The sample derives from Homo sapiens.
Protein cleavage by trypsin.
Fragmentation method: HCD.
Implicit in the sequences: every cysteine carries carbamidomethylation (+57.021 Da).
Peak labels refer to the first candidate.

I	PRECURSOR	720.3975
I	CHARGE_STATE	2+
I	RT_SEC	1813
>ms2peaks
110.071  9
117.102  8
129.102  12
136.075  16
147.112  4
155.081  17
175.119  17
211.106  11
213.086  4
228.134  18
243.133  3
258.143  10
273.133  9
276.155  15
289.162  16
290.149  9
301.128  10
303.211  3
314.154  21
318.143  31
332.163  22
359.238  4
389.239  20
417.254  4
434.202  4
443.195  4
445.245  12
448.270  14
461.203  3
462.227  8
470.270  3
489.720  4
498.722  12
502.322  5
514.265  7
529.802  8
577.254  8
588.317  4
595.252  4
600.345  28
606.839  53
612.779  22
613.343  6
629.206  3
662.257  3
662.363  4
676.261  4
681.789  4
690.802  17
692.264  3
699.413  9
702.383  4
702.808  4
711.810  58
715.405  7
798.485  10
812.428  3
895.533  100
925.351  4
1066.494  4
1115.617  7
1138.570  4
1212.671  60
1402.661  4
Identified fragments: 895.533: y8; 1212.671: y11; 606.839: y11++; 318.143: int. PGY; 600.345: y5; 228.134: b2; 175.119: y1; 155.081: int. PG; 136.075: imm Y; 448.270: y8++; 211.106: b2-NH3; 798.485: y7; 258.143: int. EK; 699.413: y6; 529.802: y9++; 1115.617: y10; 514.265: int. PGYPV; 303.211: y2
Putative peptide: VQPGYPVVPAEKR (good)
Monoisotopic mass: 1438.7932 Da | Matched intensity: 51% | Cleavages seen: 9 of 12 | From protein: A-kinase anchor protein 1, mitochondrial (AKAP1, Q92667) | Position in protein: 178-190 | Organism: Homo sapiens | Stretches of unproven order: V1-Q2, P9-E11